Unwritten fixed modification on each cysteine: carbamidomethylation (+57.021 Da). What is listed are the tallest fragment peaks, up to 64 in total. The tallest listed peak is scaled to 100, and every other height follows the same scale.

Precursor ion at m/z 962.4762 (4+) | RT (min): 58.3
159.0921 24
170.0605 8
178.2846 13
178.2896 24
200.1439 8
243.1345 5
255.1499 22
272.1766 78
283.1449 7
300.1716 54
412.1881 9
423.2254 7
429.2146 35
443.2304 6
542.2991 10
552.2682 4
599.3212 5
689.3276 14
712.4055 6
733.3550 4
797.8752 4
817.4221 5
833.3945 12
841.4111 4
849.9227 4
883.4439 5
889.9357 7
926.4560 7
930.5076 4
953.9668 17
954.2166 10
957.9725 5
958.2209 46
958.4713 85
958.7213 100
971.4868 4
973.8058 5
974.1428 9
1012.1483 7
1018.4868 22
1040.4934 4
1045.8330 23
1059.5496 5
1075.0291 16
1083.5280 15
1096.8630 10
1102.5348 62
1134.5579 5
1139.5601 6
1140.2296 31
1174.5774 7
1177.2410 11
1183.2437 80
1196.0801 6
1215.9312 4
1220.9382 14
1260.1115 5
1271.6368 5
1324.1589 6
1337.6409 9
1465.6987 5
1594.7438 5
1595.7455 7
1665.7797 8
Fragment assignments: none
Shortlist: unassigned
Precursor neutral mass: 3845.876 Da

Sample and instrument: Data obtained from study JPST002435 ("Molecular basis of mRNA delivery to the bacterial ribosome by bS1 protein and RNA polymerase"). Species: Escherichia coli. Experimental condition: fraction: peptide SEC fraction 6. Protein digestion was performed with trypsin. The mass spectrometer used was Orbitrap Fusion Lumos, with HCD as the fragmentation method.